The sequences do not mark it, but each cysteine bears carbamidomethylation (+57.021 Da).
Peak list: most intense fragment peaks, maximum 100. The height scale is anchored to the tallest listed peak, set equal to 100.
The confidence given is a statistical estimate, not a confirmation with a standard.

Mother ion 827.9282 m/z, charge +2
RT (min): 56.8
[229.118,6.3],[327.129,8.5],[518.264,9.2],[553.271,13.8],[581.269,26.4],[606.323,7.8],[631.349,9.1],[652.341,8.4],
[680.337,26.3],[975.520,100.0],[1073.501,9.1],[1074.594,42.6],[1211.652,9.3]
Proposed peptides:
1) VESQHVGSSILTANGR	90%
Mods: none; Calculated mass: 1653.8434 Da; Error: -1.0 ppm; Matched intensity: 94%; Bond coverage: 6 of 15; Measured neutral mass: 1653.842 Da
Peaks accounted for: 229.118 = b2+, 518.264 = y5+, 553.271 = a5+, 581.269 = b5+, 606.323 = y12++, 631.349 = y6+, 652.341 = a6+, 680.337 = b6+, 975.520 = y10+, 1074.594 = y11+, 1211.652 = y12+

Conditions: For digestion, trypsin was used. MS instrument: Q Exactive Plus.